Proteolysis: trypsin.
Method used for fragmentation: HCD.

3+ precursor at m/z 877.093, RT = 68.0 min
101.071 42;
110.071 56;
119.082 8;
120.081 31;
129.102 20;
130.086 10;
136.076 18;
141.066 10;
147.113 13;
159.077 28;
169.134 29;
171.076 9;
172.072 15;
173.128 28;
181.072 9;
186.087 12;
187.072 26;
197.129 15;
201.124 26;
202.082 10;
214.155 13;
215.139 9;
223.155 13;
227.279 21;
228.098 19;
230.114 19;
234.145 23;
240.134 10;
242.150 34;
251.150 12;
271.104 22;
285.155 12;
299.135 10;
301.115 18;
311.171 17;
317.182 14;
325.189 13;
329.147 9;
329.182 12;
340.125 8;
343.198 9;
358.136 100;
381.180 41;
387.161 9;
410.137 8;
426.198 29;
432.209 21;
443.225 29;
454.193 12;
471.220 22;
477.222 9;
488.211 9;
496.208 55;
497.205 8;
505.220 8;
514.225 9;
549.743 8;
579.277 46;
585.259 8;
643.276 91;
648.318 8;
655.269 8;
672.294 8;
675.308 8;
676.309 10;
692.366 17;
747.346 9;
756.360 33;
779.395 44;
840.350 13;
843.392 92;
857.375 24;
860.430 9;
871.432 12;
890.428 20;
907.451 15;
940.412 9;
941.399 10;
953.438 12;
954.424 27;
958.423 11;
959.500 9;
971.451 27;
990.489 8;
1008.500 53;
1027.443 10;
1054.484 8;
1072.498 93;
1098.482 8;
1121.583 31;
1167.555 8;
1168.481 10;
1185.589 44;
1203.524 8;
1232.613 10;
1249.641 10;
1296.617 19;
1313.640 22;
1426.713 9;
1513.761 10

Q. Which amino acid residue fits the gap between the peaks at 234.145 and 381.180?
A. Taking the difference yields 147.035, in agreement with methionine (M) with oxidation, residue mass 147.035.

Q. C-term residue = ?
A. Lysine, written K.

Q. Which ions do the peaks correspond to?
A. 147.113 is y(1) +K, 234.145 is y(2) +S, 381.180 is y(3) +M[+15.9949], 496.208 is y(4) +D, 643.276 is y(5) +F, 756.360 is y(6) +I, 843.392 is y(7) +S, 971.451 is y(8) +Q, 1072.498 is y(9) +T, 1185.589 is y(10) +L, 1313.640 is y(11) +Q, 1426.713 is y(12) +L, 1513.761 is y(13) +S, 187.072 is b(2) +DA, 301.115 is b(3) +N, 358.136 is b(4) +G, 471.220 is b(5) +I, 585.259 is b(6) +N, 672.294 is b(7) +S, 857.375 is b(9) +NA, 958.423 is b(10) +T, 1203.524 is b(13) +SAS, 129.102 is y(1)-H2O, 130.086 is y(1)-NH3, 317.182 is y(3)-CH4SO, 432.209 is y(4)-CH4SO, 579.277 is y(5)-CH4SO, 692.366 is y(6)-CH4SO, 779.395 is y(7)-CH4SO, 907.451 is y(8)-CH4SO, 953.438 is y(8)-H2O, 954.424 is y(8)-NH3, 477.222 is y(8)-H2O 2+, 1008.500 is y(9)-CH4SO, 1054.484 is y(9)-H2O, 1121.583 is y(10)-CH4SO, 1249.641 is y(11)-CH4SO, 1296.617 is y(11)-NH3, 648.318 is y(11)-H2O 2+, 340.125 is b(4)-H2O, 454.193 is b(5)-NH3, 655.269 is b(7)-NH3, 840.350 is b(9)-NH3, 940.412 is b(10)-H2O, 941.399 is b(10)-NH3, 1027.443 is b(11)-H2O, 1098.482 is b(12)-H2O, 159.077 is a(2), 443.225 is a(5), 172.072 is internal-NG, 173.128 is internal-SL-CO, 186.087 is internal-AN, 197.129 is internal-LT-H2O, 201.124 is internal-SL, 202.082 is internal-NS, 214.155 is internal-LQ-CO, 215.139 is internal-LT, 230.114 is internal-TQ, 242.150 is internal-LQ, 285.155 is internal-NGI, 311.171 is internal-SLQ-H2O, 325.189 is internal-QLT-H2O, 329.182 is internal-SLQ, 343.198 is internal-QLT, 387.161 is internal-NSNA, 410.137 is internal-FDM[+15.9949], 101.071 is immonium Q, 120.081 is immonium F

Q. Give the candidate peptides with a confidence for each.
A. DANGINSNATSASLQLTQSIFDM[+15.9949]SK [good, 90%]

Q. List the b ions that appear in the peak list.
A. b2, b3, b4, b5, b6, b7, b9, b10 and b13.

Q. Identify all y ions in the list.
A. y1, y2, y3, y4, y5, y6, y7, y8, y9, y10, y11, y12 and y13.

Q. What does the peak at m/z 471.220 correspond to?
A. m/z 471.220 is labelled b(5), which refers to the first 5 residues (DANGI), charge 1+.

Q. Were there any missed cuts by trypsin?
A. None were missed.